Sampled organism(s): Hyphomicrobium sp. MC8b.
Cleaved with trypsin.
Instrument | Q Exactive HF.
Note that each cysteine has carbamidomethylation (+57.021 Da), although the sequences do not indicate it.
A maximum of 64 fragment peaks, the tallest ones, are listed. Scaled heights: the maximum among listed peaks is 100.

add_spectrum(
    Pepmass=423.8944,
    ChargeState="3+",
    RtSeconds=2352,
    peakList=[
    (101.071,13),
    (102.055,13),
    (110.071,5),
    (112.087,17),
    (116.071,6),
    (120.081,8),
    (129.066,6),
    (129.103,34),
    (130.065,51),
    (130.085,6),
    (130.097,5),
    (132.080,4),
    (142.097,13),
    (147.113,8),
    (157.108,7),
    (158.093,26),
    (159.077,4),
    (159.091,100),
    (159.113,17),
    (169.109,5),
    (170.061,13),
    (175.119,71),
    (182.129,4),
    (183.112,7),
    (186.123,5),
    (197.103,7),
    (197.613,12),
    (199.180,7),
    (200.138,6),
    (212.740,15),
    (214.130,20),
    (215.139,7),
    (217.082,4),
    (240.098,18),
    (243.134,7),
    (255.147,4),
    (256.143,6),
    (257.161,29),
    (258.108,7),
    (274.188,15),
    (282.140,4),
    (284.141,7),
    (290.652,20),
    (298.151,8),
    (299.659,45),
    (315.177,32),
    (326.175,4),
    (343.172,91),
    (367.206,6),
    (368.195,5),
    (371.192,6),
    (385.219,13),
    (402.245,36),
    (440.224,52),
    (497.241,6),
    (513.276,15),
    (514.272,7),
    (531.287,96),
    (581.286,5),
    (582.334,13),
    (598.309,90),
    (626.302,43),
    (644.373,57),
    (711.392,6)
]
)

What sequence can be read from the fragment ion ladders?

Since the precursor at m/z 423.8944 has charge 3+, its neutral mass is 1268.661 Da.

Reading the y ions from the C-terminus, with water plus a proton (19.018) as the start:
y1 175.119: +156.101 = R
y2 274.188: +99.069 = V
y3 402.245: +128.057 = Q
y4 531.287: +129.042 = E
y5 644.373: +113.086 = L/I
From the final y ion to the whole peptide (MH+): 625.30 = a stretch of undetermined residues

Starting from a proton (1.007), the b series reads from the N-terminus:
b2 214.130: +213.123 = maybe G + R, or N + V; order not shown
b3 343.172: +129.042 = E
b4 440.224: +97.052 = P
b5 626.302: +186.078 = W

Combined: <213.123>EPWLEQVR. These steps give only the mass of each gap. Mass does not tell L from I, so L stands for either.

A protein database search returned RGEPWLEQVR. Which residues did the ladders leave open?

213.123 = RG (calculated 213.123)
Calculated mass 1268.663 Da; observed 1268.661 Da.

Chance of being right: 99%
Peak annotations: 175.12 -> y1; 274.19 -> y2; 402.25 -> y3; 531.29 -> y4; 644.37 -> y5; 214.13 -> b2; 343.17 -> b3; 440.22 -> b4; 626.30 -> b5; 157.11 -> y1-H2O; 158.09 -> y1-NH3; 257.16 -> y2-NH3; 385.22 -> y3-NH3; 513.28 -> y4-H2O; 197.10 -> b2-NH3; 315.18 -> a3; 598.31 -> a5; 215.14 -> LE-CO internal; 240.10 -> EQ-H2O internal; 243.13 -> LE internal; 256.14 -> PW-CO internal; 258.11 -> EQ internal; 284.14 -> PW internal; 371.19 -> LEQ internal; 101.07 -> immonium Q; 102.06 -> immonium E; 112.09 -> immonium R-NH3; 159.09 -> immonium W